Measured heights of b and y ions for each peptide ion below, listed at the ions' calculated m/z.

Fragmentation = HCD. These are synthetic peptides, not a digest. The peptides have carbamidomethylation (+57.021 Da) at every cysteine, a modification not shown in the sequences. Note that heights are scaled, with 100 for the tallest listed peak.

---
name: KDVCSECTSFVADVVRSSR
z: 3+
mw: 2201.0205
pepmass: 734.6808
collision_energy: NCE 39
data:
- {peak_mz: 175.119, ab: 100, annotation: "y1"}
- {peak_mz: 244.129, ab: 15, annotation: "b2"}
- {peak_mz: 262.151, ab: 6, annotation: "y2"}
- {peak_mz: 343.198, ab: 11, annotation: "b3"}
- {peak_mz: 349.183, ab: 8, annotation: "y3"}
- {peak_mz: 352.214, ab: 35, annotation: "y6^2+"}
- {peak_mz: 611.831, ab: 10, annotation: "y11^2+"}
- {peak_mz: 662.354, ab: 6, annotation: "y12^2+"}
- {peak_mz: 703.421, ab: 17, annotation: "y6"}
- {peak_mz: 742.370, ab: 14, annotation: "y13^2+"}
- {peak_mz: 806.891, ab: 9, annotation: "y14^2+"}
- {peak_mz: 818.448, ab: 5, annotation: "y7"}
- {peak_mz: 850.407, ab: 18, annotation: "y15^2+"}
- {peak_mz: 930.422, ab: 21, annotation: "y16^2+"}
- {peak_mz: 979.957, ab: 7, annotation: "y17^2+"}
- {peak_mz: 1037.470, ab: 10, annotation: "y18^2+"}

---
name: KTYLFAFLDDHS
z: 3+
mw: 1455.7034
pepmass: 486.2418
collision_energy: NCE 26
data:
- {peak_mz: 106.050, ab: 2, annotation: "y1"}
- {peak_mz: 230.150, ab: 2, annotation: "b2"}
- {peak_mz: 243.109, ab: 13, annotation: "y2"}
- {peak_mz: 293.627, ab: 17, annotation: "y5^2+"}
- {peak_mz: 327.186, ab: 6, annotation: "b5^2+"}
- {peak_mz: 358.136, ab: 12, annotation: "y3"}
- {peak_mz: 362.705, ab: 7, annotation: "b6^2+"}
- {peak_mz: 367.161, ab: 33, annotation: "y6^2+"}
- {peak_mz: 393.213, ab: 4, annotation: "b3"}
- {peak_mz: 402.680, ab: 5, annotation: "y7^2+"}
- {peak_mz: 436.239, ab: 2, annotation: "b7^2+"}
- {peak_mz: 473.163, ab: 83, annotation: "y4"}
- {peak_mz: 506.297, ab: 51, annotation: "b4"}
- {peak_mz: 586.247, ab: 100, annotation: "y5"}
- {peak_mz: 653.366, ab: 55, annotation: "b5"}
- {peak_mz: 724.403, ab: 86, annotation: "b6"}
- {peak_mz: 733.315, ab: 63, annotation: "y6"}
- {peak_mz: 804.352, ab: 26, annotation: "y7"}
- {peak_mz: 871.471, ab: 33, annotation: "b7"}

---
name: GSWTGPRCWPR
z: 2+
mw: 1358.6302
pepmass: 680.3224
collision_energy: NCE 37
data:
- {peak_mz: 175.119, ab: 100, annotation: "y1"}
- {peak_mz: 272.172, ab: 42, annotation: "y2"}
- {peak_mz: 331.140, ab: 16, annotation: "b3"}
- {peak_mz: 432.188, ab: 10, annotation: "b4"}
- {peak_mz: 436.221, ab: 13, annotation: "y6^2+"}
- {peak_mz: 464.732, ab: 13, annotation: "y7^2+"}
- {peak_mz: 515.256, ab: 10, annotation: "y8^2+"}
- {peak_mz: 618.282, ab: 34, annotation: "y4"}
- {peak_mz: 902.394, ab: 16, annotation: "b8"}
- {peak_mz: 1088.473, ab: 19, annotation: "b9"}

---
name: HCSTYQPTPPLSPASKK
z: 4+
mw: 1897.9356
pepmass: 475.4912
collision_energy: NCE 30
data:
- {peak_mz: 147.113, ab: 8, annotation: "y1"}
- {peak_mz: 265.668, ab: 9, annotation: "y5^2+"}
- {peak_mz: 275.208, ab: 1, annotation: "y2"}
- {peak_mz: 298.097, ab: 12, annotation: "b2"}
- {peak_mz: 308.855, ab: 1, annotation: "y9^3+"}
- {peak_mz: 309.184, ab: 1, annotation: "y6^2+"}
- {peak_mz: 325.124, ab: 1, annotation: "b5^2+"}
- {peak_mz: 362.240, ab: 3, annotation: "y3"}
- {peak_mz: 385.129, ab: 2, annotation: "b3"}
- {peak_mz: 414.253, ab: 14, annotation: "y8^2+"}
- {peak_mz: 433.277, ab: 4, annotation: "y4"}
- {peak_mz: 462.779, ab: 100, annotation: "y9^2+"}
- {peak_mz: 486.177, ab: 26, annotation: "b4"}
- {peak_mz: 513.303, ab: 1, annotation: "y10^2+"}
- {peak_mz: 530.330, ab: 16, annotation: "y5"}
- {peak_mz: 561.830, ab: 6, annotation: "y11^2+"}
- {peak_mz: 617.362, ab: 15, annotation: "y6"}
- {peak_mz: 649.240, ab: 19, annotation: "b5"}
- {peak_mz: 730.446, ab: 4, annotation: "y7"}
- {peak_mz: 777.298, ab: 11, annotation: "b6"}
- {peak_mz: 827.499, ab: 15, annotation: "y8"}
- {peak_mz: 924.551, ab: 19, annotation: "y9"}